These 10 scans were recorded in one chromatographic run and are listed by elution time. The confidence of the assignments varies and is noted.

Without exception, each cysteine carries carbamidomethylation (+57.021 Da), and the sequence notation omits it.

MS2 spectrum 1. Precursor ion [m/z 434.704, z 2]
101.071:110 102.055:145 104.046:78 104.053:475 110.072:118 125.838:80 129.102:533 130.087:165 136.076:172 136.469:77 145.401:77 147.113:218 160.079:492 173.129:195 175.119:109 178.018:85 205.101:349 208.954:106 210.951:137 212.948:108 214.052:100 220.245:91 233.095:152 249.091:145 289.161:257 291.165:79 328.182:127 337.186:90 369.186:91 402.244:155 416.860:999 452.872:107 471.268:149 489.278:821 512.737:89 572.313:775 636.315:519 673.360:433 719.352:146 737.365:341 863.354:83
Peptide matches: {"MTM[+15.9949]SLGGR": "99%"}
Explained peaks:
104.053: immonium M
175.119: y1
205.101: a2
233.095: b2
289.161: y3
337.186: y7-CH4SO^2
369.186: y7^2
402.244: y4
471.268: y5-H2O
489.278: y5
572.313: y6-CH4SO
636.315: y6
673.360: y7-CH4SO
719.352: y7-H2O
737.365: y7

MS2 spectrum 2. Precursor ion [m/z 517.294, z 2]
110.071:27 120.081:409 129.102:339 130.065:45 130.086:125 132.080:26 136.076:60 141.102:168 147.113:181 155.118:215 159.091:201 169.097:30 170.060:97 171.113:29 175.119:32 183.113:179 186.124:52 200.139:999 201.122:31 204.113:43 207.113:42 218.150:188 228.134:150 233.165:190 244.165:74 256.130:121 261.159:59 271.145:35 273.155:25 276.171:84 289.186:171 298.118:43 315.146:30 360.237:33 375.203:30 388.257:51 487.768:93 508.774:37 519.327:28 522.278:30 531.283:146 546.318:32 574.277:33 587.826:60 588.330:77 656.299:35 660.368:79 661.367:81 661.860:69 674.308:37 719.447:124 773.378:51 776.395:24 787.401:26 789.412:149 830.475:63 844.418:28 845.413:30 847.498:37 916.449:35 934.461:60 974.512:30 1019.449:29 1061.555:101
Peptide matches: {"WQTVFKPK": "98%"}
Explained peaks:
120.081: immonium F
129.102: y1-H2O
130.086: y1-NH3
147.113: y1
159.091: immonium W
244.165: y2
298.118: b2-NH3
315.146: b2
508.774: prec-NH3^2
519.327: y4
719.447: y6
830.475: y7-NH3
847.498: y7

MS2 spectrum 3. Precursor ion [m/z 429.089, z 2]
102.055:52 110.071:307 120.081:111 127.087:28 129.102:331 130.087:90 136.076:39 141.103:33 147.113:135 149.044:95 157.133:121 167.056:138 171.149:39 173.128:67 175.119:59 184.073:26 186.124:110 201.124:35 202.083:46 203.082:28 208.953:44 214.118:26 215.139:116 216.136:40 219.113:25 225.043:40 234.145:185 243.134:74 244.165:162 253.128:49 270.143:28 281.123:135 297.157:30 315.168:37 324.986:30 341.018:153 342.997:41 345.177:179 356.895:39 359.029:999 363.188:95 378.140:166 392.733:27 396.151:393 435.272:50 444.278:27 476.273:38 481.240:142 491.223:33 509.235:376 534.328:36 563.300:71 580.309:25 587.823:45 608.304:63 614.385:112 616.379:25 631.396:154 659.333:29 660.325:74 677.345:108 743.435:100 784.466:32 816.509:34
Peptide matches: no peptide assigned

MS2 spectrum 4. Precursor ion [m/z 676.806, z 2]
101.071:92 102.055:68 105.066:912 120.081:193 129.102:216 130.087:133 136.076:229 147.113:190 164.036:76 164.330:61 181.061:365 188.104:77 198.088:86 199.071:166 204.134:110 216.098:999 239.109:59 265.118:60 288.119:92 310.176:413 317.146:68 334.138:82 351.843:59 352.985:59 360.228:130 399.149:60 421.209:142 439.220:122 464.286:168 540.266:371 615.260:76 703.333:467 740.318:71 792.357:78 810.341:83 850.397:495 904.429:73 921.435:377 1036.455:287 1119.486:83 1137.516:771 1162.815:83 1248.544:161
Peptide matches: {"NTTEGFGNGVNDK": "90%"}
Explained peaks:
102.055: immonium E
120.081: immonium F
129.102: y1-H2O
130.087: y1-NH3
147.113: y1
188.104: a2
198.088: b2-H2O
199.071: b2-NH3
216.098: b2
288.119: internal-TEG
317.146: b3
334.138: internal-EGF
703.333: y7
850.397: y8
1036.455: y10
1119.486: y11-H2O
1137.516: y11

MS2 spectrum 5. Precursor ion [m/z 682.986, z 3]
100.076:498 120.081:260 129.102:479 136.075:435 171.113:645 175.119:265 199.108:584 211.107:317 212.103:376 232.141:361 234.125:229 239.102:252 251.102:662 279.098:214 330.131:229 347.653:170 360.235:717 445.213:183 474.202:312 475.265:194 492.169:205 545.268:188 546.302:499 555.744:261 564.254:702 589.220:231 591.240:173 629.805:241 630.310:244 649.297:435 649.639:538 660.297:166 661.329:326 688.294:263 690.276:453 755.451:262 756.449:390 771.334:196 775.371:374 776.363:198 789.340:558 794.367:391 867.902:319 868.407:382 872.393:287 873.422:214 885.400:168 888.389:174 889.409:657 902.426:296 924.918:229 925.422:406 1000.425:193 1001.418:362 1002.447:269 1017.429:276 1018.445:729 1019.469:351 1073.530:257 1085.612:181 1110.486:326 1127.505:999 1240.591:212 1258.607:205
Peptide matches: unknown

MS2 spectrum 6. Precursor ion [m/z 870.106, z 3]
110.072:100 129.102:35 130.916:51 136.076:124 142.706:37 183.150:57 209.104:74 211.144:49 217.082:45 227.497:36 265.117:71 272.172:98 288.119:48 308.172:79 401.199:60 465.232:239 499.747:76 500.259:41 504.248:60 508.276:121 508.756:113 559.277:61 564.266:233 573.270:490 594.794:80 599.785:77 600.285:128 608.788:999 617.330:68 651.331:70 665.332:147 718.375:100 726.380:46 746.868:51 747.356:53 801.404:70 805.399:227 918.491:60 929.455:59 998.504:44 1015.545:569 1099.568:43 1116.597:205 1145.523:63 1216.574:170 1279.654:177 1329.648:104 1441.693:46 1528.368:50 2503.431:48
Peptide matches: {"HAVLHDQQSEAIYTPLSTLNNEK": "99%"}
Explained peaks:
110.072: immonium H
129.102: y1-H2O
136.076: immonium Y
183.150: internal-PL-CO
209.104: b2
211.144: internal-PL
217.082: internal-SE
265.117: internal-YT
288.119: internal-SEA
308.172: b3
401.199: b7^2
465.232: b8^2
499.747: b9-H2O^2
504.248: y4
508.276: y9^2
508.756: b9^2
564.266: b10-H2O^2
573.270: b10^2
599.785: b11-H2O^2
600.285: b11-NH3^2
608.788: b11^2
617.330: y5
665.332: b12^2
718.375: y6
746.868: b13^2
801.404: b7
805.399: y7
918.491: y8
929.455: b8
998.504: y9-NH3
1015.545: y9
1099.568: y10-NH3
1116.597: y10
1145.523: b10
1216.574: b11
1279.654: y11
1329.648: b12

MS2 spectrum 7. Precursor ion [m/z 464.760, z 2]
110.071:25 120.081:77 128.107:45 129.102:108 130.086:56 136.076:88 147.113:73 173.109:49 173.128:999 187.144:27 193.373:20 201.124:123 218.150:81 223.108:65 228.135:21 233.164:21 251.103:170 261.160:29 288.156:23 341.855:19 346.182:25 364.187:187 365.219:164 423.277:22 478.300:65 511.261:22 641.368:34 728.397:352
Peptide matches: {"SISYLFAK": "99%"}
Explained peaks:
120.081: immonium F
129.102: y1-H2O
130.086: y1-NH3
136.076: immonium Y
147.113: y1
173.128: a2
201.124: b2
218.150: y2
223.108: internal-SY-CO
233.164: internal-LF-CO
251.103: internal-SY
261.160: internal-LF
288.156: b3
364.187: internal-ISY
365.219: y3
478.300: y4
641.368: y5
728.397: y6

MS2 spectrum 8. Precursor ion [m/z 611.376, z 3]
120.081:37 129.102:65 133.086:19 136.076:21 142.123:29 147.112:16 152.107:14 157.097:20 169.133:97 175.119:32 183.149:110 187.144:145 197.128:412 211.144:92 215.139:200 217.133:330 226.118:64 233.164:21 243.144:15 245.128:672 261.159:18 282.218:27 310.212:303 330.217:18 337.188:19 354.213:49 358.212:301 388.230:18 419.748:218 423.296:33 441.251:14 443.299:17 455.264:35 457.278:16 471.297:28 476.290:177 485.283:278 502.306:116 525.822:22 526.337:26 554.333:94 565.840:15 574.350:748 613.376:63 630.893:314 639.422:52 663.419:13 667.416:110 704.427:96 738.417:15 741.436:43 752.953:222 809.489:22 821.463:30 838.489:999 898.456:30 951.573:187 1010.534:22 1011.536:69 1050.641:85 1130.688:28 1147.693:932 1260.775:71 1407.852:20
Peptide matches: unassigned

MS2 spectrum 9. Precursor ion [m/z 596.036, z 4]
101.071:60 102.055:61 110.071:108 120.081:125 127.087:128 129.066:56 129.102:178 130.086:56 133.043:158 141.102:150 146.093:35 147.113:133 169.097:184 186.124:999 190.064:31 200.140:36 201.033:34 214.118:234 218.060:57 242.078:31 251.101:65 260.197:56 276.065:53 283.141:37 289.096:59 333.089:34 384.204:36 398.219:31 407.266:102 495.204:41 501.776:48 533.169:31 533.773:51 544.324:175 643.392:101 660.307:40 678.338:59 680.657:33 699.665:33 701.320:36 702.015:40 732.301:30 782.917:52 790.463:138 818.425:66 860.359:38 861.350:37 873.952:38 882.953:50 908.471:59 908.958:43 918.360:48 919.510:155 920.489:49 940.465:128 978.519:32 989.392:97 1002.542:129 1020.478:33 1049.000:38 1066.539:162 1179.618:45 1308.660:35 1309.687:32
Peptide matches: {"NVAGCDEAKQEIM[+15.9949]EFVHFLK": "99%"}
Explained peaks:
101.071: immonium Q
102.055: immonium E
110.071: immonium H
120.081: immonium F
129.066: internal-AG
129.102: y1-H2O
130.086: y1-NH3
133.043: immonium C(cam)
147.113: y1
186.124: a2
190.064: internal-GC-CO
200.140: internal-AK
214.118: b2
218.060: internal-GC
260.197: y2
276.065: internal-CD
289.096: internal-AGC
333.089: internal-GCD
384.204: internal-FVH
398.219: internal-HFL
407.266: y3
501.776: y8-CH4SO^2
533.773: y8^2
544.324: y4
643.392: y5
680.657: y16^3
699.665: y17^3
782.917: y12^2
790.463: y6
818.425: y13^2
873.952: y14-H2O^2
882.953: y14^2
908.471: y15-CH4SO^2
919.510: y7
940.465: y15^2
1002.542: y8-CH4SO
1020.478: y16^2
1049.000: y17^2
1066.539: y8
1179.618: y9
1308.660: y10

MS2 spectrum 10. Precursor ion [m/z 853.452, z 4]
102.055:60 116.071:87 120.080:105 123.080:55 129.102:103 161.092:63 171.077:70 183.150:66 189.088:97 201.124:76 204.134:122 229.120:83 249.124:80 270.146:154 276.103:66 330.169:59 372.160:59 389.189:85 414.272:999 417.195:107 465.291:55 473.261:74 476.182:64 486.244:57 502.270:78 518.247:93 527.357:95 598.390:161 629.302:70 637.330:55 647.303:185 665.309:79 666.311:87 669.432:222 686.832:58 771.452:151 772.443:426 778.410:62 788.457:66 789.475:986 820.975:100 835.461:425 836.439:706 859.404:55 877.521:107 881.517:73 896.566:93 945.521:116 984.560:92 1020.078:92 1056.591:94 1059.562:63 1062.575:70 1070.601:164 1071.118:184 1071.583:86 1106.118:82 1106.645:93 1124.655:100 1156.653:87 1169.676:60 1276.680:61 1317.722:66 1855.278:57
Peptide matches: {"STVETFISSM[+15.9949]TATADVLAM[+15.9949]AKVEVNLAAIPLGK": "99%"}
Explained peaks:
102.055: immonium E
120.080: immonium F
129.102: y1-H2O
161.092: a2
171.077: b2-H2O
189.088: b2
201.124: internal-TV
204.134: y2
229.120: internal-VE
249.124: internal-TF
270.146: b3-H2O
330.169: internal-TVE
414.272: y4
417.195: b4
518.247: b5
527.357: y5
598.390: y6
647.303: b6-H2O
665.309: b6
669.432: y7
778.410: b7
820.975: y16^2
877.521: y17^2
896.566: y9
984.560: y19^2
1020.078: y20^2
1070.601: y21^2
1106.118: y22^2
1106.645: y11-H2O
1124.655: y11
1156.653: y23^2

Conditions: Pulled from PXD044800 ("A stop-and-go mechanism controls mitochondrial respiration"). The sample analysed here came from Saccharomyces cerevisiae. Recorded for this sample: material: mitochondria. Digest: trypsin. Spectra were acquired on Orbitrap Exploris 480.